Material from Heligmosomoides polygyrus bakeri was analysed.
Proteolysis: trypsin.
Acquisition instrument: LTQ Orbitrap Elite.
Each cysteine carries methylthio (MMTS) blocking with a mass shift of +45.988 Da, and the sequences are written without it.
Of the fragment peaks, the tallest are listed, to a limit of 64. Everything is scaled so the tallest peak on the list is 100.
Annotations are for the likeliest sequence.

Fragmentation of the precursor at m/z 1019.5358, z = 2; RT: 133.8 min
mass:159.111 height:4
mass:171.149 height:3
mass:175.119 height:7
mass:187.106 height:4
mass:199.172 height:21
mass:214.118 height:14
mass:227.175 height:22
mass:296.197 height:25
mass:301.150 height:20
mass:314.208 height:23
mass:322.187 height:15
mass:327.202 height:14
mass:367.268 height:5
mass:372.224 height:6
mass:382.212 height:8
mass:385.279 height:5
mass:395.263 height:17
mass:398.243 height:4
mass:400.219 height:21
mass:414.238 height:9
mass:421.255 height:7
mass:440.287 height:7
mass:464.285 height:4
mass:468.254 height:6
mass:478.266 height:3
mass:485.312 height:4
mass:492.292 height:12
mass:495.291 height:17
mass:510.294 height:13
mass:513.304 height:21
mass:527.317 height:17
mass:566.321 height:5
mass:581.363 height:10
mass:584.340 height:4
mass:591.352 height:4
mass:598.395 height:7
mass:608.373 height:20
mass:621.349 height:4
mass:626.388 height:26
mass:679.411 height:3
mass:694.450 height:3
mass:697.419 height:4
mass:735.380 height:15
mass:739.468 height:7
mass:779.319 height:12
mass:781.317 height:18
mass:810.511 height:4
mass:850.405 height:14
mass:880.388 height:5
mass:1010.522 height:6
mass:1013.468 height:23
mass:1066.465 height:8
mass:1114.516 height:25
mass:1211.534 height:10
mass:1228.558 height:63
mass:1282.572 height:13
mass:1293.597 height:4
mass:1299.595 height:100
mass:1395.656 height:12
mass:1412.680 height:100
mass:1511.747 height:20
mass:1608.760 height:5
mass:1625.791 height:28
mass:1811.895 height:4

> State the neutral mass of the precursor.
Computed: 2037.057 Da. Method: (m/z − 1.00728) × 2.

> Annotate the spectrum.
internal SV-CO (159.111) | y1 (175.119) | internal SV (187.106) | internal VN (214.118) | b2 (227.175) | b3-H2O (296.197) | internal SVN (301.150) | b3 (314.208) | y2 (322.187) | internal NVL (327.202) | b4-H2O (395.263) | internal NVLA (398.243) | internal SVNV (400.219) | y3 (421.255) | y4 (492.292) | b5-NH3 (510.294) | b5 (527.317) | a6 (598.395) | b6-H2O (608.373) | b6 (626.388) | y6 (735.380) | b7 (739.468) | b8 (810.511) | y7 (850.405) | precursor-H2O++ (1010.522) | y8 (1013.468) | y9 (1114.516) | y10-NH3 (1211.534) | y10 (1228.558) | y11-NH3 (1282.572) | y11 (1299.595) | y12-NH3 (1395.656) | y12 (1412.680) | y13 (1511.747) | y14-NH3 (1608.760) | y14 (1625.791) | y16 (1811.895)

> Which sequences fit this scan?
LLSVNVLANTYDNEAVFR
Confidence in the match: firm